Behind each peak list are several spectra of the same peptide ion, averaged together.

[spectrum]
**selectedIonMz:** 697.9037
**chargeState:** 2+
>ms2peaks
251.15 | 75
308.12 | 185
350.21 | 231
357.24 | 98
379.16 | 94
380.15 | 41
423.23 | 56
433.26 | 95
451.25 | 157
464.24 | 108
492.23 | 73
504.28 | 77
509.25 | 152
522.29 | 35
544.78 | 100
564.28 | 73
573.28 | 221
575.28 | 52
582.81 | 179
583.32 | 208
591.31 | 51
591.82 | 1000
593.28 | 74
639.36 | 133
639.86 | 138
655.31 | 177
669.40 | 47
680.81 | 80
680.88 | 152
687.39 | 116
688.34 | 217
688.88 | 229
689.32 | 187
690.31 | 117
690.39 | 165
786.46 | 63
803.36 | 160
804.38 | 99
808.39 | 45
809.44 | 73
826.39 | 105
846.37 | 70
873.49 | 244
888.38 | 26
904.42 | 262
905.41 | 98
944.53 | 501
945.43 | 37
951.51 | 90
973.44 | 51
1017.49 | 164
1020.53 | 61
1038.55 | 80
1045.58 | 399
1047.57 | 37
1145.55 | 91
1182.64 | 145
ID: VIHTASVTAASPLK - near certain
Monoisotopic mass: 1393.7929 Da
Bonds covered: 9 of 13
Order not fixed by the main ion series: V1-I2, P12-K14
Assignments: 591.82 y12++, 944.53 y10, 1045.58 y11, 873.49 y9, 350.21 b3, 688.88 precursor-H2O++, 583.32 y12-NH3++, 582.81 y12-H2O++, 690.39 b7-H2O, 451.25 b4, 1182.64 y12, 639.86 y13-NH3++, 639.36 y13-H2O++, 687.39 y7, 464.24 y10-NH3++, 357.24 y3, 433.26 b4-H2O, 951.51 b10, 1038.55 b11, 504.28 b5-H2O, 251.15 internal IH, 809.44 b8, 786.46 y8, 1020.53 b11-H2O, 423.23 internal IHTA, 591.31 b6-H2O, 669.40 y7-H2O, 522.29 b5

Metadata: The biological source of the sample is Zea mays. The experiment used CID for fragmentation.